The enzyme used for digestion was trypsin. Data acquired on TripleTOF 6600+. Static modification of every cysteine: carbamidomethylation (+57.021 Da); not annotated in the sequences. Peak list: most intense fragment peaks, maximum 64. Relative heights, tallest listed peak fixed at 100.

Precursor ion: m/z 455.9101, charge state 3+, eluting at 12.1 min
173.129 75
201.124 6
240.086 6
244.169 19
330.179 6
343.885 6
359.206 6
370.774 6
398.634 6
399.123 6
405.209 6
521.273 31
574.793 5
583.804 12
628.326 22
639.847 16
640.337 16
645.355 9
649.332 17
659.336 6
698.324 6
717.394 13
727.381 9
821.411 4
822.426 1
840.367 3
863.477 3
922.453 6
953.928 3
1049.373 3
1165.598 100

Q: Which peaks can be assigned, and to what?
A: 1165.598 (y9) | 173.129 (a2) | 521.273 (y4) | 244.169 (y2) | 649.332 (b5) | 639.847 (y10^2) | 717.394 (y6) | 201.124 (b2) | 359.206 (y6^2) | 574.793 (y9-17^2)

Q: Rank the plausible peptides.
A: SLYREPVYNPK, 99%

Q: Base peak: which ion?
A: mz=1165.598; ion=y9; description=the last 9 residues (YREPVYNPK), charge 1+

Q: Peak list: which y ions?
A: y2, y4, y6, y9 and y10.